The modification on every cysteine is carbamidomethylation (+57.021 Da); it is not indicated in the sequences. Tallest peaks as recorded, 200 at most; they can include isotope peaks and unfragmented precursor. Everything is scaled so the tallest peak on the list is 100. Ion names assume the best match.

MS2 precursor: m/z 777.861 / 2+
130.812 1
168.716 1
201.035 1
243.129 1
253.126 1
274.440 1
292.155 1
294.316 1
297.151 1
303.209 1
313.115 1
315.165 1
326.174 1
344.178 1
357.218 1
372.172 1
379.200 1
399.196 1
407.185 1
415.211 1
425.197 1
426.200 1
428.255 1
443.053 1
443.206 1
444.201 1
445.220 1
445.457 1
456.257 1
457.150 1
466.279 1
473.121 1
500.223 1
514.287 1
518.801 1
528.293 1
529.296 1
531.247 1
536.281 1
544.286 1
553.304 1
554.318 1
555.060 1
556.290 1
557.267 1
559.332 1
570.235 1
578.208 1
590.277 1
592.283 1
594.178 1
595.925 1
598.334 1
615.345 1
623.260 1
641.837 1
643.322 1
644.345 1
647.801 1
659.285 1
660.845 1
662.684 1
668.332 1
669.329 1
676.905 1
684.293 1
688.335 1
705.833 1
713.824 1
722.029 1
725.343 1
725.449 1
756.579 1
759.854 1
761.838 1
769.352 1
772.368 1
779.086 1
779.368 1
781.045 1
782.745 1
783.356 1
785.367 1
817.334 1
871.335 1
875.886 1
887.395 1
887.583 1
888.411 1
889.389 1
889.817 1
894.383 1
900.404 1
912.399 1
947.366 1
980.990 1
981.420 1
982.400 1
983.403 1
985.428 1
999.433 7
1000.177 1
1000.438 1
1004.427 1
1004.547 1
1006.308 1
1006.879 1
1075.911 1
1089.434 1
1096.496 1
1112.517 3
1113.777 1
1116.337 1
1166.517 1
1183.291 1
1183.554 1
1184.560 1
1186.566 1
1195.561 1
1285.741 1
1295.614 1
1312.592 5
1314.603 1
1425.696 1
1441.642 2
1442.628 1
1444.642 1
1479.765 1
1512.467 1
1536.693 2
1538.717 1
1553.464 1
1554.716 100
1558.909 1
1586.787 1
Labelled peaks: parent 1554.716; y8 999.433; y11 1312.592; y9 1112.517; y12 1441.642; b4 443.206; y5 668.332; y7 912.399; y10 1183.554; b6 643.322; y11-H2O++ 647.801; y4 553.304; y6 783.356; b5 556.290; b3 372.172; y10 M+1 1184.560; b8 887.395; parent-NH3++ 769.352; y8-NH3 982.400; y10++ 592.283; b7 772.368; y8-H2O 981.420; y8++ 500.223; y4-NH3 536.281; y3 466.279; b4-H2O 425.197; y7-H2O 894.383; y8-NH3 M+1 983.403; y2 303.209; a3 344.178; b2 243.129; y10-NH3 1166.517; y8 M+1 1000.438; y5 M+1 669.329
Rank 1: LEEAISEDDSYRK
Posterior probability: 0.99
Runners-up: none
Monoisotopic mass: 1553.7209 Da
Intensity explained: 90%
Source protein: Protein transport protein SEC31 (PDIGIT_LOCUS12318, A0A9W4XVD1)
Neutral mass: 1553.707 Da
Residues the ladder does not order: R12-K13

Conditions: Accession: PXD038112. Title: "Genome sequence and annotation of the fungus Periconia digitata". Material from Periconia digitata was analysed. Proteolysis was carried out with trypsin. These spectra were measured on timsTOF Pro.